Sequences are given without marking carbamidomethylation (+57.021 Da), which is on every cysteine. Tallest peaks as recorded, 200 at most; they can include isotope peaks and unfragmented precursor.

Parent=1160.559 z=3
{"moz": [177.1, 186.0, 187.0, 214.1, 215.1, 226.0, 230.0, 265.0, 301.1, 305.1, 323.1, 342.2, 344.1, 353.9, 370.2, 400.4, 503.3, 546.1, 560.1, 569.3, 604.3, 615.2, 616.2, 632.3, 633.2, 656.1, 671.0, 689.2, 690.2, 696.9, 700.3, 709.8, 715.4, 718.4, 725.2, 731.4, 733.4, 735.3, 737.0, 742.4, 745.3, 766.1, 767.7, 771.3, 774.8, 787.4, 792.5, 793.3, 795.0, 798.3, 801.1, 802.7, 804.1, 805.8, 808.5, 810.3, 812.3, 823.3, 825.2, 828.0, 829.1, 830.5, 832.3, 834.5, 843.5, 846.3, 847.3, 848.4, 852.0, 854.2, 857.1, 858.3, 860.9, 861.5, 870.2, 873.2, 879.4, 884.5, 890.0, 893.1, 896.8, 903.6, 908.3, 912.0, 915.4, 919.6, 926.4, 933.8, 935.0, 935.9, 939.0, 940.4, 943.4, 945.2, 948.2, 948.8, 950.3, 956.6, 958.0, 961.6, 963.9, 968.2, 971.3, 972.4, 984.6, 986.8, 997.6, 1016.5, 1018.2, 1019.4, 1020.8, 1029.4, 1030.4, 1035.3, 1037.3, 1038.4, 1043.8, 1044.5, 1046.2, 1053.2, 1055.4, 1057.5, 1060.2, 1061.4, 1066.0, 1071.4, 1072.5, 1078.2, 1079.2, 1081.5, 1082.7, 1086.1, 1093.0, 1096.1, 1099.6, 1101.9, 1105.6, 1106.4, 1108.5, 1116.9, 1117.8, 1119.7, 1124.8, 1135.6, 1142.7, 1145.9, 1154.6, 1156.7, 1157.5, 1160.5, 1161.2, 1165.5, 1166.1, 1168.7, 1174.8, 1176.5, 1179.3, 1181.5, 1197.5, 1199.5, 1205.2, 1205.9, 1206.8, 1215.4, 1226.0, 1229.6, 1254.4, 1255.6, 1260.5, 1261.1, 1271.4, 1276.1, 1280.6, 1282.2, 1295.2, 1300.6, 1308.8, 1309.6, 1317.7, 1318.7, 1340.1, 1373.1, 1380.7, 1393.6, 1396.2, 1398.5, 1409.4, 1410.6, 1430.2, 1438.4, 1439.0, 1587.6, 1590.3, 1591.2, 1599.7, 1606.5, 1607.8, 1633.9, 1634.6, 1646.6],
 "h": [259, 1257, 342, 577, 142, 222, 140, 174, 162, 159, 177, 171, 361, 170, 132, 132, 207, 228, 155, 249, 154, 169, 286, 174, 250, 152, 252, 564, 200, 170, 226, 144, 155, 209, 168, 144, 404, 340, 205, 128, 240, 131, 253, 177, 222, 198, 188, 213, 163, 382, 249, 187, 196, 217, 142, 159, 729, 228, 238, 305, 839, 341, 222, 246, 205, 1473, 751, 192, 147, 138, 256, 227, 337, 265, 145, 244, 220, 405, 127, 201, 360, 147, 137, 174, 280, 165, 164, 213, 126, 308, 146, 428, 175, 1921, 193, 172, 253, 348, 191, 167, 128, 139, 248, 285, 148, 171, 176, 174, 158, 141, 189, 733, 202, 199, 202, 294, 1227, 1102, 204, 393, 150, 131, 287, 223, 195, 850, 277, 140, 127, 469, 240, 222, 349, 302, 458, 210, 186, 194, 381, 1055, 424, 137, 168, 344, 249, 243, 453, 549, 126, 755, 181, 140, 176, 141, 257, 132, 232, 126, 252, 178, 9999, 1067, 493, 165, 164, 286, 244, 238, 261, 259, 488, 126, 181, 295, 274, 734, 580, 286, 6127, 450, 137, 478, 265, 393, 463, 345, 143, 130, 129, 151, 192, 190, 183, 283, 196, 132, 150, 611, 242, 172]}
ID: NVSSDTNQPQPPQPTPKPTPNPKPQDGPTEQTG (strong, 90%)
Modifications: none | Formula: C147H231N43O55 | Explained intensity: 40% | Bond coverage: 9 of 32 | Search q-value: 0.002 | Protein: Copper amine oxidase domain protein (HMPREF0389_01566, D6GTX6) | Position in protein: 155-187 | Measured neutral mass: 3478.655 Da | Residues whose order the peaks leave open: N1-V2, S3-Q8, P9-Q10, P12-Q13, P14-T15, P16-K23, P24-D26, G27-Q31, T32-G33
Fragment assignments: 177.1 y2, 186.0 a2, 214.1 b2, 689.2 y7, 690.2 y7 isotope, 846.3 b8, 847.3 b8 isotope, 945.2 y18²⁺, 1029.4 y10, 1030.4 y10 isotope, 1043.8 y20²⁺, 1071.4 b10, 1072.5 b10 isotope, 1116.9 y32-H2O³⁺ or y32-NH3³⁺, 1156.7 y22²⁺, 1205.2 y23²⁺, 1317.7 y25²⁺, 1393.6 b13, 1396.2 b26²⁺, 1633.9 y31²⁺

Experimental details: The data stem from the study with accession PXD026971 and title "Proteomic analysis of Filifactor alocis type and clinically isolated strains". Species: Filifactor alocis. Sample conditions: material: cells; medium: fastidious anaerobe agar; time: 3 days; extract: tryptic digest (PreOmics iST). Cleaved with trypsin. Peptides were fragmented with HCD and the spectra were recorded on Orbitrap Fusion. Fragments were measured at unit resolution, so match them within 0.5 m/z.